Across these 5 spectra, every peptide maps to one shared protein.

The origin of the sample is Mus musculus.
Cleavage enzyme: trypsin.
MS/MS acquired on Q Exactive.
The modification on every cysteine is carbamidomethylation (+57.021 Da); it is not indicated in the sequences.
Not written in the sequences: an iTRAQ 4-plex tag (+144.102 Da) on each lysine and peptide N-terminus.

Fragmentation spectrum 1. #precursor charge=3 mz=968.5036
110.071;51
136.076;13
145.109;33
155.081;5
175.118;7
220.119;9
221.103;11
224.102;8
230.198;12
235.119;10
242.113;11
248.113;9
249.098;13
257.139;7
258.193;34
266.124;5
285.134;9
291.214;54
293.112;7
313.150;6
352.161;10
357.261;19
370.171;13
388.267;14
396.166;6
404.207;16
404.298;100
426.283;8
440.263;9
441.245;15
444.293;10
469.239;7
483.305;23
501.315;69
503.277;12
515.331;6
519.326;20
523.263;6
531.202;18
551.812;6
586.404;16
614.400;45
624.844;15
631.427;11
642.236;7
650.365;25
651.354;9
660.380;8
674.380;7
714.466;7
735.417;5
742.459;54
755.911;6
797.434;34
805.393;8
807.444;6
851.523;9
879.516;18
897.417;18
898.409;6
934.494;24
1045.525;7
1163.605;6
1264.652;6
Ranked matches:
  LVSGIQHPGSAGVYETTQHFMDIK 99%
Fragment assignments:
ion	m/z
y1	291.21
y2	404.30
y3	519.33
y4	650.37
y5	797.43
y6	934.49
y8	1163.61
y9	1264.65
b1	258.19
b2	357.26
b3	444.29
b4	501.32
b5	614.40
b6	742.46
b7	879.52
b7^2	440.26
b12^2	624.84
b13^2	674.38
b14^2	755.91
y7-NH3	1045.53
y7-NH3^2	523.26
b3-H2O	426.28
b4-H2O	483.31
b10-H2O^2	551.81
a1	230.20
a5	586.40
a6	714.47
a7	851.52
int. PG	155.08
int. PGS-H2O	224.10
int. HP	235.12
int. PGS	242.11
int. HF-CO	257.14
int. QH	266.12
int. HF	285.13
int. YE	293.11
int. PGSA	313.15
int. PGSAG	370.17
int. PGSAGV	469.24
int. HFMD	531.20
imm H	110.07
imm Y	136.08
whole tag	145.11

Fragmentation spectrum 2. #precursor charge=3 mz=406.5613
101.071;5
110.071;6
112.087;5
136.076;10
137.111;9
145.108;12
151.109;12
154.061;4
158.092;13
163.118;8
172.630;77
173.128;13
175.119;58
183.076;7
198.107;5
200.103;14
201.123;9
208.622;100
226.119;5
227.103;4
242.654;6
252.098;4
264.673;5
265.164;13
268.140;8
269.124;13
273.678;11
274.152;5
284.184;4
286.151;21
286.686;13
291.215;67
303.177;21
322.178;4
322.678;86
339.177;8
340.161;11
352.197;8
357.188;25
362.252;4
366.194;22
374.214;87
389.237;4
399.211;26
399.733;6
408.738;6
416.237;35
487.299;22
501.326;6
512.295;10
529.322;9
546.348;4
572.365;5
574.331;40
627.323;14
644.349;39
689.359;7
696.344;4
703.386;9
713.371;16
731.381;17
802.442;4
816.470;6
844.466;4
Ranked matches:
  RDIDSLAQR 99%
Fragment assignments:
ion	m/z
y1	175.12
y2	303.18
y3	374.21
y4	487.30
y5	574.33
y6	689.36
y7	802.44
b1^2	151.11
b2	416.24
b2^2	208.62
b3	529.32
b3^2	265.16
b4	644.35
b4^2	322.68
b5	731.38
b5^2	366.19
b6	844.47
y1-NH3	158.09
y2-NH3	286.15
y3-NH3	357.19
b2-NH3	399.21
b3-NH3	512.30
b4-NH3	627.32
b5-H2O	713.37
a3	501.33
a5	703.39
a6	816.47
int. SL-CO	173.13
int. AQ	200.10
int. SL	201.12
imm Q	101.07
imm R-NH3	112.09
whole tag	145.11

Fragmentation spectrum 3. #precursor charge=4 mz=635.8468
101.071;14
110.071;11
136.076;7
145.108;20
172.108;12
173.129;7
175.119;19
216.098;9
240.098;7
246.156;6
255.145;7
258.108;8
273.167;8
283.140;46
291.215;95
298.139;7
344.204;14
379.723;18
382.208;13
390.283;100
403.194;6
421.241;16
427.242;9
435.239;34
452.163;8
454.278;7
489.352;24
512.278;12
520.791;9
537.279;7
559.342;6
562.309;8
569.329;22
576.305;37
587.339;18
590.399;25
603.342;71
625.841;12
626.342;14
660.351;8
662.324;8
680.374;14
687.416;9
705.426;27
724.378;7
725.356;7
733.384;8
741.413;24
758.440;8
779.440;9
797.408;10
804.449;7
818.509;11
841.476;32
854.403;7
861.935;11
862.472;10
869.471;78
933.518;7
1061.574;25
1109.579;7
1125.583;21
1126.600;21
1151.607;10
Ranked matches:
  RGAGTPGQPGQVSQQELDTVVK 99%
Fragment assignments:
ion	m/z
y1	291.22
y2	390.28
y3	489.35
y4	590.40
y5	705.43
y6	818.51
b5	587.34
b7	741.41
b8	869.47
b8^2	435.24
b10^2	512.28
b11	1151.61
b11^2	576.31
b12^2	625.84
b14^2	733.38
b15^2	797.41
b16^2	861.94
b21^2	1125.58
y5-H2O	687.42
b5-H2O	569.33
b13-H2O^2	660.35
a5	559.34
a8	841.48
int. SQ	216.10
int. QE-H2O	240.10
int. QE	258.11
int. PGQ	283.14
int. PGQV	382.21
imm Q	101.07
whole tag	145.11
b12^2 iso1	626.34

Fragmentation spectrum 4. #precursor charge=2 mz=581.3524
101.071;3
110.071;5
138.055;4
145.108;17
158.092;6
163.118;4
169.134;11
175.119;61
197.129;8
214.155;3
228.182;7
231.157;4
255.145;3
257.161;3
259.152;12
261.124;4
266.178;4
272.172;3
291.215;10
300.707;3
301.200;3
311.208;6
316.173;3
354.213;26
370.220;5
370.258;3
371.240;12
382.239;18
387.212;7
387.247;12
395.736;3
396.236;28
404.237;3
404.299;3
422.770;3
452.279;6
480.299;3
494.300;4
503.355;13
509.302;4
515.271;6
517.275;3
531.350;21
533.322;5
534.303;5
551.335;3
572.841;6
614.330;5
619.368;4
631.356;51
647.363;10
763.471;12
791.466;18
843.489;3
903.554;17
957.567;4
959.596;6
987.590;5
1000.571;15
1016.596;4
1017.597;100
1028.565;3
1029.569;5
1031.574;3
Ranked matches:
  NKPYPVR 99%
Fragment assignments:
ion	m/z
y1	175.12
y3	371.24
y4	534.30
y5	631.36
y6	903.55
y6^2	452.28
b1	259.15
b2	531.35
b4	791.47
b4^2	396.24
b6	987.59
b6^2	494.30
y1-NH3	158.09
y2-NH3	257.16
y3-NH3	354.21
y4-NH3	517.28
y5-NH3	614.33
a1	231.16
a2	503.36
a4	763.47
a6	959.60
prec-NH3^2	572.84
int. PV-CO	169.13
int. PV	197.13
int. PY	261.12
int. KP	370.26
int. KPY	533.32
whole tag	145.11

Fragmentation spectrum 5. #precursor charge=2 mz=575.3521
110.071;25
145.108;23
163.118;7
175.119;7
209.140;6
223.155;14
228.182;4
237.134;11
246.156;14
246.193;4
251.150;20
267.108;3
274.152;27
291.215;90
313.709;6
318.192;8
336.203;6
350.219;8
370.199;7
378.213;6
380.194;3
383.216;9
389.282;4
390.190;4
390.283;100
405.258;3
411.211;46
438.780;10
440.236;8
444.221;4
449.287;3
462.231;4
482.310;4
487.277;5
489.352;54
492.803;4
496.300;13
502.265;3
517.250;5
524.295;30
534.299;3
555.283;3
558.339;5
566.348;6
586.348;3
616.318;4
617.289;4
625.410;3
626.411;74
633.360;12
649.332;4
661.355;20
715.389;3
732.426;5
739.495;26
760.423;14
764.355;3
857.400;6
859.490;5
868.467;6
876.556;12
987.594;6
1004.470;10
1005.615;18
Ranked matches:
  EHLHVVK 99%
Fragment assignments:
ion	m/z
y1	291.22
y2	390.28
y3	489.35
y4	626.41
y4^2	313.71
y5	739.50
y6	876.56
y6^2	438.78
b1	274.15
b2	411.21
b3	524.30
b4	661.36
b5	760.42
b6	859.49
a1	246.16
a2	383.22
a3	496.30
a4	633.36
a5	732.43
prec-H2O^2	566.35
int. HV-CO	209.14
int. HL-CO	223.16
int. HV	237.13
int. HL	251.15
int. HVV	336.20
int. LHV	350.22
int. LHVV	449.29
int. HLHV	487.28
imm H	110.07
whole tag	145.11

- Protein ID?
  Protein ERGIC-53 (Lman1, Q9D0F3).

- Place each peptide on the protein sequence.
  NKPYPVR (204-210), RGAGTPGQPGQVSQQELDTVVK (381-402), LVSGIQHPGSAGVYETTQHFMDIK (424-447), EHLHVVK (448-454), RDIDSLAQR (455-463).

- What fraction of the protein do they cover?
  The sequence coverage is 69 of 517 residues, equal to 13%.